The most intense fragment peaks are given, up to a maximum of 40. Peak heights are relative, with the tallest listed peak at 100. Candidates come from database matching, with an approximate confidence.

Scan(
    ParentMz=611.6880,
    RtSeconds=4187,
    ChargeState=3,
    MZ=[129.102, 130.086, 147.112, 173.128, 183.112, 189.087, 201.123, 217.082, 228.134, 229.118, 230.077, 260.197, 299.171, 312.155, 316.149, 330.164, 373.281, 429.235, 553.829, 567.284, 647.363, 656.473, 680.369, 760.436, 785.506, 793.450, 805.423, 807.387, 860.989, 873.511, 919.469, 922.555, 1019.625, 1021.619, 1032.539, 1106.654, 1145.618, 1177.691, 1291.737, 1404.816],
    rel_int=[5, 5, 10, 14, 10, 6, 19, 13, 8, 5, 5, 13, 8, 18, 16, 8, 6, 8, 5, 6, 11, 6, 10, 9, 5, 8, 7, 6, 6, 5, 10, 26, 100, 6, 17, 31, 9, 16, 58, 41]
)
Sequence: ISEVLNASPHEGLILLK - 99%
Monoisotopic mass: 1832.0407 Da
Explained intensity: 80%
Backbone bonds with an ion: 13 of 16
Observed mass: 1832.042 Da
Stretches of unproven order: I1-S2, G12-I14
Interpreted peaks:
- y_9, 1019.625
- y_12, 1291.737
- y_13, 1404.816
- y_10, 1106.654
- y_8, 922.555
- b_2, 201.123
- b_3-H2O, 312.155
- int(SEV), 316.149
- y_11, 1177.691
- a_2, 173.128
- int(SE), 217.082
- y_2, 260.197
- y_1, 147.112
- b_2-H2O, 183.112
- b_4, 429.235
- int(LN), 228.134
- b_3, 330.164
- int(LNA), 299.171
- y_3, 373.281
- y_6, 656.473
- int(SE-CO), 189.087
- int(EV), 229.118
- y_10++, 553.829
- y_7, 785.506
- y_1-NH3, 130.086
- y_1-H2O, 129.102

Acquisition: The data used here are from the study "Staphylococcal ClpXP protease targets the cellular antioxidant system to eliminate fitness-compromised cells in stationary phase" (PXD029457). The material is from Staphylococcus aureus. The study asks how Staphylococcus aureus maintains population fitness in stationary phase after growth with excess glucose, proposing that acetate-induced protein damage triggers ClpXP-dependent cell death by degrading antioxidant capacity. Proteomes of a clpP mutant and wild type were compared in stationary phase, with three biological replicates per group. Proteins were digested with trypsin. MS used: Orbitrap Fusion Lumos.